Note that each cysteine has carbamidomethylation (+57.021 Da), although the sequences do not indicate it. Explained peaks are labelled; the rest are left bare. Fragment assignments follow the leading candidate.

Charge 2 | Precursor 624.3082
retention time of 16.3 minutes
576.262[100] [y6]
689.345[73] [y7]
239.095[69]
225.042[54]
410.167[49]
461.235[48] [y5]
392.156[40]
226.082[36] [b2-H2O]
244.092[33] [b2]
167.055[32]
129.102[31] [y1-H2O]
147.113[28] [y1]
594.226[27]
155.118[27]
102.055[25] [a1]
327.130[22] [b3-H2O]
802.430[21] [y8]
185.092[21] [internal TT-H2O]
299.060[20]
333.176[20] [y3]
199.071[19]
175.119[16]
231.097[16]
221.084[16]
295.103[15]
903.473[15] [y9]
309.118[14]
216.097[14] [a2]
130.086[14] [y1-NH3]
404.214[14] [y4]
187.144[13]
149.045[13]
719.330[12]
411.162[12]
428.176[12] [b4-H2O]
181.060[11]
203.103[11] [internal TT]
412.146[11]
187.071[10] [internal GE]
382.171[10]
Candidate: ENTTIIDGAGEK
Probability correct: 99%
Modifications: none
Calculated monoisotopic mass: 1246.6041 Da
Bonds covered: 9 of 11
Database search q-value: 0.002
From protein: Chaperonin GroEL (groL, A0ABX6EJM1)
Location: 328-339

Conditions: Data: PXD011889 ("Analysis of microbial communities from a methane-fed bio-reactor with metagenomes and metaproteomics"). Sample conditions: organism: bioreactor microbial community (Methylocystis, Pseudoxanthomonas, Meiothermus); treatment: methane with selenate as electron acceptor. The digest was prepared with trypsin. Precursors were fragmented using HCD; instrument: Q Exactive Plus.